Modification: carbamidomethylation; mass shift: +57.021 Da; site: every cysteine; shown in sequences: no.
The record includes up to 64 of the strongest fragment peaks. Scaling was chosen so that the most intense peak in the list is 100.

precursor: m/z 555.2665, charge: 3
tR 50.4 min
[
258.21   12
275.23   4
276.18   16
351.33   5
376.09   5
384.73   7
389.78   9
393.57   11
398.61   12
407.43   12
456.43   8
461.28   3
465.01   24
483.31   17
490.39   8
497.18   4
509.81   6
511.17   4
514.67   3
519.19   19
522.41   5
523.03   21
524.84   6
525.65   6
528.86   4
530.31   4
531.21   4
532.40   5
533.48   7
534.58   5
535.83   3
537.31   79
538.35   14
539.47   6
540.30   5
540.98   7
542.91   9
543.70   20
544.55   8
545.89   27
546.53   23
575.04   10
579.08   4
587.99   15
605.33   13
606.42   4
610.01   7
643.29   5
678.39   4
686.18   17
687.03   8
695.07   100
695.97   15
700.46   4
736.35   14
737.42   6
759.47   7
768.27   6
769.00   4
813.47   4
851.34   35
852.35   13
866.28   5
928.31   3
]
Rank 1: KKEEQGIDMDVDEK 99%
Mods: none
Molecular formula: C68H114N18O28S
Intensity explained: 38%
Cleavages seen: 7 of 13
Taxon: Saccharomyces cerevisiae
Measured neutral mass: 1662.778 Da
Residues the ladder does not order: K1-Q5, V11-D12, E13-K14
Peaks accounted for:
695.07: b12++
851.34: y7
465.01: b8++
276.18: y2
587.99: b10++
736.35: y6
852.35: y7 13C
605.33: y5
258.21: b4++ or y2-H2O
407.43: b7++
490.39: y4
737.42: y6 13C
643.29: b5
813.47: b7
700.46: b6
606.42: y5 13C
530.31: b9++

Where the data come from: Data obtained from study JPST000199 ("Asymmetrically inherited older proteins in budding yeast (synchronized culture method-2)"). Species sampled: Saccharomyces cerevisiae. Enzyme used for proteolysis: trypsin. The spectra were recorded on LTQ Orbitrap. MS2 resolution: low (0.5 m/z tolerance).